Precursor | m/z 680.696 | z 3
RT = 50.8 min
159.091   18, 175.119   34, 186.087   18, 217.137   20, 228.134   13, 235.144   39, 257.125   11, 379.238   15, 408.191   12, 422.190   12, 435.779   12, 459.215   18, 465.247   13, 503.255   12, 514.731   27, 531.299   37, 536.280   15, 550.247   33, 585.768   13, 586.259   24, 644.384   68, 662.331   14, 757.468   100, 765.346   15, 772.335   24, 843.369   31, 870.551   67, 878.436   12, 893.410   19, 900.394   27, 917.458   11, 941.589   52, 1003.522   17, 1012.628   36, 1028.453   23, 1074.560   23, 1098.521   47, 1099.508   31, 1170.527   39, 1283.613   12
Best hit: AQRDDWAGQAAILLNNKR [0.99]
Mods: none | Elemental formula: C87H142N30O27 | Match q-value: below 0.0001 | Observed mass: 2039.066 Da | Stretches of unproven order: A1-D5, N15-K17
Peak labels:
159.091   18 = Imm-W, 175.119   34 = y1, 186.087   18 = GQ internal, 217.137   20 = unassigned, 228.134   13 = LN internal, 235.144   39 = unassigned, 257.125   11 = AGQ internal, 379.238   15 = y6^2, 408.191   12 = unassigned, 422.190   12 = b7^2, 435.779   12 = y7^2, 459.215   18 = unassigned, 465.247   13 = unassigned, 503.255   12 = unassigned, 514.731   27 = b9^2, 531.299   37 = y4, 536.280   15 = unassigned, 550.247   33 = b10^2, 585.768   13 = b11^2, 586.259   24 = b5, 644.384   68 = y5, 662.331   14 = unassigned, 757.468   100 = y6, 765.346   15 = unassigned, 772.335   24 = b6, 843.369   31 = b7, 870.551   67 = y7, 878.436   12 = unassigned, 893.410   19 = unassigned, 900.394   27 = b8, 917.458   11 = unassigned, 941.589   52 = y8, 1003.522   17 = unassigned, 1012.628   36 = y9, 1028.453   23 = b9, 1074.560   23 = unassigned, 1098.521   47 = unassigned, 1099.508   31 = unassigned, 1170.527   39 = b11, 1283.613   12 = b12

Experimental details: organism=Maribacter sp. MAR_2009_72. Sample conditions: strain: MAR_2009_72 (DSM 29384); material: cells; medium: HaHa_100V with 0.3 g/L casamino acids; treatment: galactose; dose: 2 g/L; time: harvest at OD600 0.25. The digest was prepared with trypsin. Data were collected with HCD fragmentation on Q Exactive HF.